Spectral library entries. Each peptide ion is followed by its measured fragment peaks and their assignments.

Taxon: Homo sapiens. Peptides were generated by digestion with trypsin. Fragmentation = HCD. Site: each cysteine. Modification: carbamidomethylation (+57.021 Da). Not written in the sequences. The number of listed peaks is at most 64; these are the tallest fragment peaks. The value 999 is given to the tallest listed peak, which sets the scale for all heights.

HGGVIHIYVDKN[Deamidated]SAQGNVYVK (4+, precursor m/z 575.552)
120.081 181
124.177 45
124.302 43
128.445 47
129.102 563 y1-H2O
130.086 314 y1-NH3
131.082 53
136.076 468 Imm-Y
139.075 67
143.821 54
145.151 53
147.112 431 y1
150.988 49
152.501 55
155.081 61
159.113 84
175.119 202
187.144 78
194.626 72
195.087 97 b2
199.107 69
223.108 175
227.044 75
244.128 112 int DK
246.180 156 y2
249.159 98
263.138 78 int YV
269.136 181
301.163 999 b6++
307.960 121
316.914 80
329.156 349
351.178 267 b4
357.705 407 b7++
409.241 106 y3
417.164 86
439.238 358 b8++
445.901 129
464.261 725 b5
504.269 106
541.289 125 y20++++
546.287 167 b10++
549.273 123
553.750 148
554.637 187
557.278 113
597.954 154 b17+++
601.323 391 b6
610.331 152 b11++
667.837 126 b12++
679.381 289 y6
711.865 170 y13++
790.406 124 y7-NH3
791.410 130
793.400 182 y14++
794.395 204
798.404 182
807.416 142
896.943 152
965.491 326 y9
1080.523 142 y10
1440.682 126
Estimated confidence: 0.95
Next best: HGGVIHIYVDKNSAQ[Deamidated]GNVYVK (prob. 0.05)